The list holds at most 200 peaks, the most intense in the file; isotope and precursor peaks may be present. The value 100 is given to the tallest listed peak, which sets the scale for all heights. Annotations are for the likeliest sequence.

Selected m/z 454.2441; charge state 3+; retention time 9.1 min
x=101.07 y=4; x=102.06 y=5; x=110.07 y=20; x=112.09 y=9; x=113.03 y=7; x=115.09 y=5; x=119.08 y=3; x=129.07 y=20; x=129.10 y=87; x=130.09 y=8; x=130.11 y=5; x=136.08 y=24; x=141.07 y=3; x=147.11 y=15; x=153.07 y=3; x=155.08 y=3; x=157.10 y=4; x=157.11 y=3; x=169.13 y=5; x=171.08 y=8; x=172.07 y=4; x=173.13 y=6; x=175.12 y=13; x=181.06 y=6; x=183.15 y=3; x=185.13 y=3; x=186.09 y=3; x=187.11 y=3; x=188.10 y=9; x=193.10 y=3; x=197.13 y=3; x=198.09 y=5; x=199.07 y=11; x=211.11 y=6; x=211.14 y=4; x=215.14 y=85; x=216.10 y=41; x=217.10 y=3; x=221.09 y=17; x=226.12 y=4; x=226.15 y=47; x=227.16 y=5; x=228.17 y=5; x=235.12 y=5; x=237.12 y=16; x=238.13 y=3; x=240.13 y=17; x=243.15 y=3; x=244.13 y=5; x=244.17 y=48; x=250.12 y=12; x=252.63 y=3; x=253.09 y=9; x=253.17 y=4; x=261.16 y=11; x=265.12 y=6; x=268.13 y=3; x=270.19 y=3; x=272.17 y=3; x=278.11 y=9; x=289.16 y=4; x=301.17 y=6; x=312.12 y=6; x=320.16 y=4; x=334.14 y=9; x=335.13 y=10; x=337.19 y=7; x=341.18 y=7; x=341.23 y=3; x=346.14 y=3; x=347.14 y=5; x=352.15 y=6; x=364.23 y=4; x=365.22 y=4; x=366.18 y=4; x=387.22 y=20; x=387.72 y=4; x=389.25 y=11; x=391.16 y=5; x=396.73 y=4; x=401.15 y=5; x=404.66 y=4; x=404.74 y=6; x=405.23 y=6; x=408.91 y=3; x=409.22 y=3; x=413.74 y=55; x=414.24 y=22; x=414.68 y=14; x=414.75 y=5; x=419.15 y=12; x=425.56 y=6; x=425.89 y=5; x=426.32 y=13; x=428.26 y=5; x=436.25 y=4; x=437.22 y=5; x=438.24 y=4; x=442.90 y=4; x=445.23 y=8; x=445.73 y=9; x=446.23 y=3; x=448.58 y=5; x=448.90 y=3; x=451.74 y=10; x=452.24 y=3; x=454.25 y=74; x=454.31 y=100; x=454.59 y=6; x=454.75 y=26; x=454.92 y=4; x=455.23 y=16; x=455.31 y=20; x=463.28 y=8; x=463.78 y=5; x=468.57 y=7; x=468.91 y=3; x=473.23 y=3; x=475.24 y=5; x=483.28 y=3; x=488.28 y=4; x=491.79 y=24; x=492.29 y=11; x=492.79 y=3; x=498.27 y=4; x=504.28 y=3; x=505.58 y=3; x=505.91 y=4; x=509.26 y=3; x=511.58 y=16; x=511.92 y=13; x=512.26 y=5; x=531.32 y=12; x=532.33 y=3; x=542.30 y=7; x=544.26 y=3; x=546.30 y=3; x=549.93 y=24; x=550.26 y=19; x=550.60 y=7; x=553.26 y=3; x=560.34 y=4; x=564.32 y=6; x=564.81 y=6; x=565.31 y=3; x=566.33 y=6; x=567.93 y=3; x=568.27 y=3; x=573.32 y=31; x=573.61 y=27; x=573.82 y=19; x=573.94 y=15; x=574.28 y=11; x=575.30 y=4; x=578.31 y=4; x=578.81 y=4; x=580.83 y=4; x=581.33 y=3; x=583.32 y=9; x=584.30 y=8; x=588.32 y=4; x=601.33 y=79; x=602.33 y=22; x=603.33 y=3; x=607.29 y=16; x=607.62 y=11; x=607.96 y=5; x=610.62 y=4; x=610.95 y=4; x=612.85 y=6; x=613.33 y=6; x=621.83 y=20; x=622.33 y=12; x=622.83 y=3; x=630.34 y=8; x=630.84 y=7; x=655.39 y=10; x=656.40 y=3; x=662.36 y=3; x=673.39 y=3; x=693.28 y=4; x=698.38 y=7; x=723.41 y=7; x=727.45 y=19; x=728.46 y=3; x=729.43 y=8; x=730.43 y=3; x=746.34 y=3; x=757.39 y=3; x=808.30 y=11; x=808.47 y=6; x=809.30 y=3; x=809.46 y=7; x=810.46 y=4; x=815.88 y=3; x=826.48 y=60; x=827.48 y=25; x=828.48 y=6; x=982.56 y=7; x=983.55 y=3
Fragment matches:
147.11  y(1)+
261.16  y(2)+
389.25  y(3)+
504.28  y(4)+
601.33  y(5)+
301.17  y(5)++
365.22  y(6)++
826.48  y(7)+
413.74  y(7)++
982.56  y(9)+
491.79  y(9)++
573.32  y(10)++
630.34  y(11)++
216.10  b(2)+
129.10  y(1)-H2O+
130.09  y(1)-NH3+
243.15  y(2)-H2O+
244.13  y(2)-NH3+
583.32  y(5)-H2O+
584.30  y(5)-NH3+
808.47  y(7)-H2O+
809.46  y(7)-NH3+
404.74  y(7)-H2O++
405.23  y(7)-NH3++
564.32  y(10)-H2O++
621.83  y(11)-NH3++
198.09  b(2)-H2O+
199.07  b(2)-NH3+
419.15  b(4)-NH3+
188.10  a(2)+
320.16  internal YGV
335.13  internal NYG
341.18  internal KPD
566.33  internal PKPDK
136.08  imm(Y)
130.11  y(1)-H2O+ M+1
217.10  b(2)+ M+1
414.24  y(7)++ M+1
414.75  y(7)++ M+2
492.29  y(9)++ M+1
492.79  y(9)++ M+2
573.82  y(10)++ M+1
602.33  y(5)+ M+1
603.33  y(5)+ M+2
622.33  y(11)-NH3++ M+1
622.83  y(11)-NH3++ M+2
630.84  y(11)++ M+1
810.46  y(7)-NH3+ M+1
827.48  y(7)+ M+1
828.48  y(7)+ M+2
Best match: TNYGVPKPDKNK (prob. 99%)
Modified residues: none
Chemical formula: C60H97N17O19
Monoisotopic mass: 1359.7147 Da
Intensity explained: 37%
Protein: PA14 domain-containing protein (Amuc_1246, B2URI6)
Taxon: Akkermansia muciniphila
Order taken from the database: G4-V5

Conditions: Organism of origin: Akkermansia muciniphila ATCC BAA-835. The sample: strain: MucT (ATCC BAA-835); material: cells; medium: basal medium; treatment: vehicle control; time: 21 h. Peptides were generated by digestion with trypsin. Fragmentation was carried out by HCD, with Orbitrap Exploris 480 as the instrument.